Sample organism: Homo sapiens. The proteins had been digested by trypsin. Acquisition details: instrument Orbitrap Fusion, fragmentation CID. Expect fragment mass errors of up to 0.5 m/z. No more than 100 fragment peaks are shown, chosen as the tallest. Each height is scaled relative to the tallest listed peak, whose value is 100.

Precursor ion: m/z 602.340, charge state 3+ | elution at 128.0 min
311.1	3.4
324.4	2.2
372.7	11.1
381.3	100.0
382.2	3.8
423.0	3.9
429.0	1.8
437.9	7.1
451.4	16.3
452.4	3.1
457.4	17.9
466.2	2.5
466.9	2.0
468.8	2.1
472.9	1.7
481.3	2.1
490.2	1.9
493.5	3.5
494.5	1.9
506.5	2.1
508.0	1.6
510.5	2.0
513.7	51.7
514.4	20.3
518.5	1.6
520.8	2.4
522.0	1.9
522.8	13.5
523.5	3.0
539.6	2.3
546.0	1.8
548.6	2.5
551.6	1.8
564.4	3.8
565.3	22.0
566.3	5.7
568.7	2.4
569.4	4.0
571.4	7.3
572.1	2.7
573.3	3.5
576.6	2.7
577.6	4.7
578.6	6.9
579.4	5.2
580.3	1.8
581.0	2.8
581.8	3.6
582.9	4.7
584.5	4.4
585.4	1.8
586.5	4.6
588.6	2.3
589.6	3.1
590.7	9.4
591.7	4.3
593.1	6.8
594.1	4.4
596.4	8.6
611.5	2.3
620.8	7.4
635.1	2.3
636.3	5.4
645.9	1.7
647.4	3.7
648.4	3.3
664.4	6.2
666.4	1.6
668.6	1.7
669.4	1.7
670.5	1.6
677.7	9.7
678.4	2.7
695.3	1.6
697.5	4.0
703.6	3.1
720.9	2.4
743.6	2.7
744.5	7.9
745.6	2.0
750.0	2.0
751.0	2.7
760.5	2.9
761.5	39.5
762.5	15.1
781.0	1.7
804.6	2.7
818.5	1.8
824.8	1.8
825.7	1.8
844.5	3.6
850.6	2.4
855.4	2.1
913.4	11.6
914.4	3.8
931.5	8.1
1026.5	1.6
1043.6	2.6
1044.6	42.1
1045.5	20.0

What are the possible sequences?
(+304.21)-DNYFSLPVNK(+304.21) - near certain, 99%

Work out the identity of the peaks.
381.3 is y4++, 451.4 is y1, 452.4 is y1 M+1, 457.4 is b5-H2O++, 481.3 is y6++, 513.7 is b6-H2O++, 522.8 is b6++, 565.3 is y2, 566.3 is y2 M+1, 596.4 is prec-H2O+++, 647.4 is y3-NH3, 664.4 is y3, 677.7 is b9++, 744.5 is y4-NH3, 745.6 is y4-NH3 M+1, 761.5 is y4, 762.5 is y4 M+1, 844.5 is b4, 913.4 is b5-H2O, 931.5 is b5, 1044.6 is b6, 1045.5 is b6 M+1

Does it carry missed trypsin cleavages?
Zero missed sites.

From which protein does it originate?
Autophagy-related protein 2 homolog B (ATG2B, Q96BY7), residues 1522 to 1531.